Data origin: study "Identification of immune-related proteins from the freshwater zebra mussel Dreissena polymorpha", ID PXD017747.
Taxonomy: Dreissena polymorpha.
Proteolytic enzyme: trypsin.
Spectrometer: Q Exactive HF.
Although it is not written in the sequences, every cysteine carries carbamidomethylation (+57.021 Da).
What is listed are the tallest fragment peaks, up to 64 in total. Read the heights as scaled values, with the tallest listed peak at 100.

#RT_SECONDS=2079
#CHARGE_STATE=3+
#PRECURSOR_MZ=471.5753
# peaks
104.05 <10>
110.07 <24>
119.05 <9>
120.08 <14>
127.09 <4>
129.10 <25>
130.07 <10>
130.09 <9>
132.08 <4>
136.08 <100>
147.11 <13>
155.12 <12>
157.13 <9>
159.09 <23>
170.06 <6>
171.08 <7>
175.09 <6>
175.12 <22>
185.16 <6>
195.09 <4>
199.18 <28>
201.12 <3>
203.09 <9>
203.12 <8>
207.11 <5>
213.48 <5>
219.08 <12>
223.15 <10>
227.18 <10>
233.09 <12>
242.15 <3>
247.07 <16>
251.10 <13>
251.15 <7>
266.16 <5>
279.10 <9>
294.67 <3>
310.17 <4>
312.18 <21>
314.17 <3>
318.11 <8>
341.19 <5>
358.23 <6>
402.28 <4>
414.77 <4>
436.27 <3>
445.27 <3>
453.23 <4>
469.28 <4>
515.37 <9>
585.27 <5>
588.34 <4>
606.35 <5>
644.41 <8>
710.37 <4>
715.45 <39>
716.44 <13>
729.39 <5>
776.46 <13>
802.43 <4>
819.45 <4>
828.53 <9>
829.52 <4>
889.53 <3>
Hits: not identified
Measured neutral mass: 1411.704 Da